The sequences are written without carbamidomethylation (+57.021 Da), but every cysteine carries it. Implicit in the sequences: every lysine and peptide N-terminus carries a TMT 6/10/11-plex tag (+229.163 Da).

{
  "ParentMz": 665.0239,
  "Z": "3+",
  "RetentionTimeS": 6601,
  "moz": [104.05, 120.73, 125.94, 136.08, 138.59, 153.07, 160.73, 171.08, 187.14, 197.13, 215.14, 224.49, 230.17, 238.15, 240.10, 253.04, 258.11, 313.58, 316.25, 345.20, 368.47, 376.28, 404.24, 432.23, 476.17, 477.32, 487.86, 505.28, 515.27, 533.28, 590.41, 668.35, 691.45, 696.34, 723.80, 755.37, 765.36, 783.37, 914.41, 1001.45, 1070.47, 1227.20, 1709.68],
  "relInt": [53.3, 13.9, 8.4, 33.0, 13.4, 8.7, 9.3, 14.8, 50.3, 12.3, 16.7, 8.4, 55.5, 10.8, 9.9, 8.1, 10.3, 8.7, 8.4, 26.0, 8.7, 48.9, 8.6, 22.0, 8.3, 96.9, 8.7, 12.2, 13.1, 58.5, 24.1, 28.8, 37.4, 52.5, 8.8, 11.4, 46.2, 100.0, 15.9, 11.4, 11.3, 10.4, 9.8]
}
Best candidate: DSTYSMSSTLTLTK, probability 0.99
Molecular formula: C80[13C]8H147N17[15N]2O30S
Bond coverage: 11 of 13
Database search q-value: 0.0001
Observed mass: 1992.050 Da
Explained peaks: [(376.28, "y1"), (477.32, "y2"), (590.41, "y3"), (691.45, "y4"), (345.20, "b1"), (432.23, "b2"), (533.28, "b3"), (696.34, "b4"), (783.37, "b5"), (914.41, "b6"), (1001.45, "b7"), (515.27, "b3-18"), (765.36, "b5-18"), (1070.47, "b8-18"), (404.24, "a2"), (505.28, "a3"), (668.35, "a4"), (755.37, "a5"), (187.14, "internal TL-28"), (197.13, "internal TL-18"), (215.14, "internal TL"), (104.05, "immonium M"), (136.08, "immonium Y"), (230.17, "whole tag")]

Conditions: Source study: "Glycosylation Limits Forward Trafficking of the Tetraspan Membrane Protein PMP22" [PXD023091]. Source organism: Homo sapiens. Experimental condition: strain: HEK293; material: cell lysate; treatment: anti-myc co-immunoprecipitation (PMP22 bait); extract: anti-myc immunoprecipitate; method: TMT 6-plex, MudPIT LC-MS/MS. Proteins were proteolysed with trypsin. These are HCD spectra.